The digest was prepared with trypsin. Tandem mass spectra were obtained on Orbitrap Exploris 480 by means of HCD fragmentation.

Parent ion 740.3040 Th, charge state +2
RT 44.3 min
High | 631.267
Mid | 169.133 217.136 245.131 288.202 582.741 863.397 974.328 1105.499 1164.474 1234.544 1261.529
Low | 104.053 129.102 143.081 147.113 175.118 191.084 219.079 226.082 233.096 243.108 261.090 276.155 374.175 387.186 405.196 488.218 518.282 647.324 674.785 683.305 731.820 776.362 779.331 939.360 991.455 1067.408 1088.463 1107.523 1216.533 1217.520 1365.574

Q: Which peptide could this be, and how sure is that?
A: SMPPQC[+57.0215]SC[+57.0215]EDIR
ID confidence: firm
Close rivals: none in contention

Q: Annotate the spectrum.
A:
175.118,y1
288.202,y2
779.331,y6
939.360,y7
1164.474,y9
582.741,y9(2+)
1261.529,y10
631.267,y10(2+)
219.079,b2
191.084,a2
104.053,immonium M
Probably mixed in: IMENQSEELEEK (2+, m/z 739.84): y1 147.113, b2 245.131, y2 276.155, b3 374.175, y3 405.196, b4 488.218, y4 518.282, y5 647.324, y6 776.362, y7 863.397, y8 991.455, y9 1105.499, y10 1234.544, y11 1365.574